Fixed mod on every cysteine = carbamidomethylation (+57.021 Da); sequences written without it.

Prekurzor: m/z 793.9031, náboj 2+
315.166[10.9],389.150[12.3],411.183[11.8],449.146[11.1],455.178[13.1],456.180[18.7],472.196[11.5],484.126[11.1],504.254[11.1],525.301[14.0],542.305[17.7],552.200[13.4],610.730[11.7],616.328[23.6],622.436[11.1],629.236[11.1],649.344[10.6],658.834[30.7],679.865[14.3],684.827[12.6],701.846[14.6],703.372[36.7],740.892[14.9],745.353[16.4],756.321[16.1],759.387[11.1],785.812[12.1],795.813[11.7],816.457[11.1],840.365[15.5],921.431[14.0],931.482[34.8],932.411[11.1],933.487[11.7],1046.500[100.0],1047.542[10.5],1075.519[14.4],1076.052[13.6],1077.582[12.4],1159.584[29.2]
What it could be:
* AIDQLDDLSLQEAR: 0.90
Mods: none; Molecular formula: C66H111N19O26; Precursor error: -2.0 ppm; Explained intensity: 34%; Bond coverage: 6 of 13; Neutral mass: 1585.792 Da; Stretches of unproven order: A1-I2, D3-Q4, S9-R14
Peak assignments:
m/z 703.372: y6+
m/z 816.457: y7+
m/z 931.482: y8+
m/z 1046.500: y9+
m/z 1159.584: y10+
m/z 701.846: y12++
m/z 411.183: b4-NH3+

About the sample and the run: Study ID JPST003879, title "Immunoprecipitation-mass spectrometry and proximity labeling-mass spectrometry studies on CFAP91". Material from Mus musculus was analysed. Experimental condition: method: nanoLC-MS/MS, timsTOF Pro. The digestion used trypsin.